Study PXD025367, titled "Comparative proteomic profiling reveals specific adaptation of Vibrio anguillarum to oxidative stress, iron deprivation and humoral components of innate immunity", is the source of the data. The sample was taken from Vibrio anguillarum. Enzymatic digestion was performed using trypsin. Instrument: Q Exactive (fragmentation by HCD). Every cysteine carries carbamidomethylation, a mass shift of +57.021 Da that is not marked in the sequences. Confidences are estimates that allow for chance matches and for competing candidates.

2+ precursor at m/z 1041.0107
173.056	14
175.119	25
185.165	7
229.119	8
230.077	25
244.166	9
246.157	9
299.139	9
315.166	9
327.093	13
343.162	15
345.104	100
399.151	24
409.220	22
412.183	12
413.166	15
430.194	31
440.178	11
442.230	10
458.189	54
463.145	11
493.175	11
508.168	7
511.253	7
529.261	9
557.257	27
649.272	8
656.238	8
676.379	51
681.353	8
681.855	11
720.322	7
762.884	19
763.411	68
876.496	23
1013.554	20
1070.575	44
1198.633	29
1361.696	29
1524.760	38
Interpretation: DGGDLVYYQGHISPGIYAR (99%)
Precursor error: +2.6 ppm
Backbone bonds with an ion: 15 of 18
Protein: Pyruvate dehydrogenase E1 component (aceE, A0A289G9Q7)
Measured neutral mass: 2080.007 Da
Order not shown by the fragments: D1-G2, P14-I16
Peak annotations: 175.119 y1 | 246.157 y2 | 409.220 y3 | 676.379 y6 | 763.411 y7 | 876.496 y8 | 1013.554 y9 | 1070.575 y10 | 1198.633 y11 | 1361.696 y12 | 681.353 y12(2+) | 1524.760 y13 | 762.884 y13(2+) | 173.056 b2 | 230.077 b3 | 345.104 b4 | 458.189 b5 | 557.257 b6 | 720.322 b7 | 327.093 b4-H2O | 440.178 b5-H2O | 430.194 a5 | 529.261 a6 | 229.119 internal DL | 343.162 internal GGDL | 681.855 y12(2+) iso1